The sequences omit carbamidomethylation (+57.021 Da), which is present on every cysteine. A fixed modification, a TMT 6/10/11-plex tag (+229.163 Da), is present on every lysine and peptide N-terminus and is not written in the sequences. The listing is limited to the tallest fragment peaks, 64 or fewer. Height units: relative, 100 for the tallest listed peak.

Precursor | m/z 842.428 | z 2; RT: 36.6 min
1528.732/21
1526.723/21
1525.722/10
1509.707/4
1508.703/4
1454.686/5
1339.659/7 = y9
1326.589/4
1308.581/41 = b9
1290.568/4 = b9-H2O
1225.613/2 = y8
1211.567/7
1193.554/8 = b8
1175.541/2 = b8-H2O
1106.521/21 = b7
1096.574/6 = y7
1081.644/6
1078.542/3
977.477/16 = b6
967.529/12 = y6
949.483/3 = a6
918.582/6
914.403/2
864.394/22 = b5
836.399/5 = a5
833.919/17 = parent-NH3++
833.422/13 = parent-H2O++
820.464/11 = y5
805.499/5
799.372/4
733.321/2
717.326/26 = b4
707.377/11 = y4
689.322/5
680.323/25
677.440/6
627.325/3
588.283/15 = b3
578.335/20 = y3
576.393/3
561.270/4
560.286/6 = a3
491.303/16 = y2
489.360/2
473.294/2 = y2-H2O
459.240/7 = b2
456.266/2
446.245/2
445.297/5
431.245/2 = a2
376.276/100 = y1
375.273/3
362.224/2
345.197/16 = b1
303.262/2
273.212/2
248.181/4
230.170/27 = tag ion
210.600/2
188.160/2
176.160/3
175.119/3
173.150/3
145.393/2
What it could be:
* DNEEFLESN[Deamidated]K [0.99]
Elemental formula: C67[13C]8H116N14[15N]2O27 | Calculated mass: 1682.8405 Da | Bonds covered: 9 of 9 | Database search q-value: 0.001 | Source protein: Ceruloplasmin (Cp, Q61147) | Residues: 943-952 | Organism: Mus musculus | Order not fixed by the main ion series: none

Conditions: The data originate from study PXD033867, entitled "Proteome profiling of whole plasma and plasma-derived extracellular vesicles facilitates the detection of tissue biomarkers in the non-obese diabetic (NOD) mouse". Origin (species): Mus musculus. Sample details: strain: NOD; fraction: HiRIEF fraction 01. Proteins were subjected to digestion with trypsin. The fragmentation method was HCD, and the measurements were made on Q Exactive HF.